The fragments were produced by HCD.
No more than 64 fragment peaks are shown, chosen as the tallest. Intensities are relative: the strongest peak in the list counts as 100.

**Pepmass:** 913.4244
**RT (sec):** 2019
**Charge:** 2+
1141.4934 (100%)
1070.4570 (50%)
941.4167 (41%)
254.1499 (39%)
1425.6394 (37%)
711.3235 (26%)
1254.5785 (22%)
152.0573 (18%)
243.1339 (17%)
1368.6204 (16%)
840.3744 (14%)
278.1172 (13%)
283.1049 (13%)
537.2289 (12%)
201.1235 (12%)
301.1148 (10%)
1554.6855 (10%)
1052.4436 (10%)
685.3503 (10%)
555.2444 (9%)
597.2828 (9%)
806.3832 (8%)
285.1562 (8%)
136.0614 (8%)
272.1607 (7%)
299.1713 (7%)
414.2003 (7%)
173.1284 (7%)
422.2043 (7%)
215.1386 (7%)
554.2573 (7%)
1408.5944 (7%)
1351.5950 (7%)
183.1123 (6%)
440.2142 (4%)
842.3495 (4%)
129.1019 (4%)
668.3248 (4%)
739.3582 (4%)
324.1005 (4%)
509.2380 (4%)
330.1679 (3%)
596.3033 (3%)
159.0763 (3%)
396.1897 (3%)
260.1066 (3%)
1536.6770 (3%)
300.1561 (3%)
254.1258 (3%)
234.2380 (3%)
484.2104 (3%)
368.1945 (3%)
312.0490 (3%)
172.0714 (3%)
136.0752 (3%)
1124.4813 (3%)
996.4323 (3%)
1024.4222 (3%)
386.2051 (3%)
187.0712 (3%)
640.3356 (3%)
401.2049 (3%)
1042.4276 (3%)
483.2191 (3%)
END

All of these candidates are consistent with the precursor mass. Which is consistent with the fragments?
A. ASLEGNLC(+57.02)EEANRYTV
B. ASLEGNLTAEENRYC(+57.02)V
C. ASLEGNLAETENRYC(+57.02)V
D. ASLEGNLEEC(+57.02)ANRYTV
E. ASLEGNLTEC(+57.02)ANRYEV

Answer: C

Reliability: 0.99
Marked peaks:
m/z 278.1172: y2+
m/z 597.2828: y4+
m/z 711.3235: y5+
m/z 840.3744: y6+
m/z 941.4167: y7+
m/z 1070.4570: y8+
m/z 1141.4934: y9+
m/z 1254.5785: y10+
m/z 1368.6204: y11+
m/z 1425.6394: y12+
m/z 1554.6855: y13+
m/z 159.0763: b2+
m/z 272.1607: b3+
m/z 401.2049: b4+
m/z 685.3503: b7+
m/z 260.1066: y2-H2O+
m/z 1052.4436: y8-H2O+
m/z 1351.5950: y11-NH3+
m/z 1536.6770: y13-H2O+
m/z 254.1499: b3-H2O+
m/z 440.2142: b5-H2O+
m/z 554.2573: b6-H2O+
m/z 555.2444: b6-NH3+
m/z 668.3248: b7-NH3+
m/z 739.3582: b8-NH3+
m/z 172.0714: internal GN
m/z 173.1284: internal SL-CO
m/z 183.1123: internal SL-H2O
m/z 187.0712: internal EG
m/z 201.1235: internal SL
m/z 215.1386: internal LE-CO
m/z 243.1339: internal LE
m/z 283.1049: internal EGN-H2O
m/z 285.1562: internal GNL
m/z 299.1713: internal NLA
m/z 300.1561: internal LEG
m/z 301.1148: internal EGN
m/z 324.1005: internal YC(+57.02)
m/z 330.1679: internal SLE
m/z 414.2003: internal LEGN
m/z 136.0752: imm Y